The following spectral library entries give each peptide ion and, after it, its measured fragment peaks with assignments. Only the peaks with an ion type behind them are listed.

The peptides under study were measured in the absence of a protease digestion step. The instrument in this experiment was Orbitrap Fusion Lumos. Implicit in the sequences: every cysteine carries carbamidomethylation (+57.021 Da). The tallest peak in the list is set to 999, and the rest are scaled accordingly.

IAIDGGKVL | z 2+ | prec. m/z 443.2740
132.102;58 y1
157.133;898 a2
185.128;876 b2
186.123;129 int. GK
201.123;56 int. ID-CO
229.117;92 int. ID
230.077;26 int. DGG
231.170;29 y2
243.144;229 int. GGK
285.192;17 int. GKV
286.139;28 int. IDG
298.212;27 b3
300.154;44 int. AID
342.212;306 int. GGKV
343.160;68 int. IDGG
357.176;20 int. AIDG
358.171;421 int. DGGK
359.264;110 y3
413.238;26 b4
416.286;68 y4
473.307;430 y5
570.323;650 y6-H2O
588.333;999 y6
655.370;42 b7
683.408;69 y7-H2O
701.417;770 y7
726.449;15 a8
736.433;17 b8-H2O
754.444;116 b8
772.454;717 y8
Probability: 0.99